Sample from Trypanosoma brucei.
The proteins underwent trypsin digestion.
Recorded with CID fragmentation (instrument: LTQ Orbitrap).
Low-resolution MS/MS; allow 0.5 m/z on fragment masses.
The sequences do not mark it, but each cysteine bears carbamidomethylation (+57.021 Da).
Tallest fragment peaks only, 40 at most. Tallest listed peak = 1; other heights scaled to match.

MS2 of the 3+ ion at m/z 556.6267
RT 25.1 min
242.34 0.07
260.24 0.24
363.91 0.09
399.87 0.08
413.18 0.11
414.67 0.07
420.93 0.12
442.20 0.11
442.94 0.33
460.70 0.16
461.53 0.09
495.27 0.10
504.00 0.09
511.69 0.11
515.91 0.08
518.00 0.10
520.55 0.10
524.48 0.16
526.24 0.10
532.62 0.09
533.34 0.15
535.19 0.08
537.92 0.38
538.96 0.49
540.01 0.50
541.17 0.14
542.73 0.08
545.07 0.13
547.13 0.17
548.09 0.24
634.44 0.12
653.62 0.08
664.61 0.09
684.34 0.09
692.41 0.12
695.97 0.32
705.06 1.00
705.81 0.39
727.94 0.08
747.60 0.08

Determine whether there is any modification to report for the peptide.
No.

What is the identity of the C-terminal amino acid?
Lysine (K)

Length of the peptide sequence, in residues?
Length: 15 residues.

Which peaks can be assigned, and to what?
260.24 is y2, 533.34 is y5, 634.44 is y6, 540.01 is y10(2+), 727.94 is y13(2+), 518.00 is b9(2+), 705.06 is b13(2+), 242.34 is y2-H2O, 695.97 is b13-H2O(2+)

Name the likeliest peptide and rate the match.
RGTKFDTDLTASDLK
Probability correct: 99%
Other contenders: none close